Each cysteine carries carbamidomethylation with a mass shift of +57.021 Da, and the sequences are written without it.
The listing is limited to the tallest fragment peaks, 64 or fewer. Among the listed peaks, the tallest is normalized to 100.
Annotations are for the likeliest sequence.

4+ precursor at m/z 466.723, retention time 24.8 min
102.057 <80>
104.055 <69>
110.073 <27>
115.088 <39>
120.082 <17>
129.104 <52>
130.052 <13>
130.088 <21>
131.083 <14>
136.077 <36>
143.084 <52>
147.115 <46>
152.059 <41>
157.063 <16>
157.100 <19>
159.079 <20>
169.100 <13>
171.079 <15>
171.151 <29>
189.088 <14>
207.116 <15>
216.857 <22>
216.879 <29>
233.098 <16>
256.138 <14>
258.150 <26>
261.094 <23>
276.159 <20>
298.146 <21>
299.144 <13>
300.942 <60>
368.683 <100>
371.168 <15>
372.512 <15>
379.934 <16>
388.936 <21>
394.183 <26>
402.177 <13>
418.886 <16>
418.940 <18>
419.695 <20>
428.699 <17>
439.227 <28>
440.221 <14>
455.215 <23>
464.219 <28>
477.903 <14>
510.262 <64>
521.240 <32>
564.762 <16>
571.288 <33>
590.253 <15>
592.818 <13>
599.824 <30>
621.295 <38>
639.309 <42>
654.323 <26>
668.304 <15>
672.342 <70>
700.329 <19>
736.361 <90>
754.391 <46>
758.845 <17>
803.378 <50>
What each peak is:
m/z 147.115: y1 +K
m/z 276.159: y2 +E
m/z 439.227: y3 +Y
m/z 510.262: y4 +A
m/z 639.309: y5 +E
m/z 736.361: y6 +P
m/z 368.683: y6^2
m/z 668.304: b6
m/z 428.699: b8^2 +TS
m/z 464.219: b9^2 +A
m/z 521.240: b10^2 +N
m/z 564.762: b11^2 +S
m/z 129.104: y1-H2O
m/z 130.088: y1-NH3
m/z 258.150: y2-H2O
m/z 621.295: y5-H2O
m/z 419.695: b8-H2O^2
m/z 455.215: b9-H2O^2
m/z 298.146: internal PEA
m/z 590.253: internal PEAYE
m/z 102.057: imm. E
m/z 110.073: imm. H
m/z 136.077: imm. Y
Best hit: HKN[+0.9840]SAETSANSPEAYEK
P(correct): 0.90
Close rivals: none
Modified residues: deamidation on N3
Intensity explained: 45%
Cleavages seen: 10 of 16

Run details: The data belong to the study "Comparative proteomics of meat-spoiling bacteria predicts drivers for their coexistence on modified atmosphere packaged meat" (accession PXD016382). Conditions of this sample: material: bacterial cells; medium: meat simulation medium; time: exponential growth phase. Proteins were digested with trypsin. Note that the data were acquired on Q Exactive HF-X with HCD fragmentation.